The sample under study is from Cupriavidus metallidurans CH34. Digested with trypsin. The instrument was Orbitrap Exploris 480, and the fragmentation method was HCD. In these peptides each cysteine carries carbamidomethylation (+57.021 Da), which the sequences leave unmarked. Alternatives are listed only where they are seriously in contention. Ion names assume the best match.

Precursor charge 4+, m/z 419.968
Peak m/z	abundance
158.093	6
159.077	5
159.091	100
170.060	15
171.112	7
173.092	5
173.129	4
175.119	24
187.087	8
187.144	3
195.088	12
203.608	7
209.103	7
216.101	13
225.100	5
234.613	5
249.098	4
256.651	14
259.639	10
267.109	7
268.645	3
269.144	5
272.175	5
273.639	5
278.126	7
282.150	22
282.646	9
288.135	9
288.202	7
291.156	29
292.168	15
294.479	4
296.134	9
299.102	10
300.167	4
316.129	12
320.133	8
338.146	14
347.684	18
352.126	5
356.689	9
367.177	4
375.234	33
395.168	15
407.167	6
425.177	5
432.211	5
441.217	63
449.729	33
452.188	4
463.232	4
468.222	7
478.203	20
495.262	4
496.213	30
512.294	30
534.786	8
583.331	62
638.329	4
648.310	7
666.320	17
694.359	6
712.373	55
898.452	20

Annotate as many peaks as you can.
158.093 -> y1-NH3 | 159.077 -> GT internal | 159.091 -> imm W | 171.112 -> IG internal | 173.092 -> a2 | 175.119 -> y1 | 195.088 -> HG internal | 209.103 -> AH internal | 225.100 -> HS internal | 249.098 -> EH-H2O internal | 256.651 -> y4++ | 267.109 -> EH internal | 278.126 -> HGT-H2O internal | 288.135 -> WE-CO internal | 288.202 -> y2 | 292.168 -> y5++ | 296.134 -> HGT internal | 316.129 -> WE internal | 320.133 -> b3-H2O | 338.146 -> b3 | 347.684 -> y6-H2O++ | 356.689 -> y6++ | 375.234 -> y3 | 395.168 -> b4 | 425.177 -> EHGT internal | 441.217 -> y7-NH3++ | 449.729 -> y7++ | 468.222 -> a5 | 478.203 -> b5-H2O | 495.262 -> y4-NH3 | 496.213 -> b5 | 512.294 -> y4 | 534.786 -> y9++ | 583.331 -> y5 | 638.329 -> a7 | 648.310 -> b7-H2O | 666.320 -> b7 | 694.359 -> y6-H2O | 712.373 -> y6 | 898.452 -> y7

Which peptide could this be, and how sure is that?
1. AEHGTIGLWEAHSIR	0.99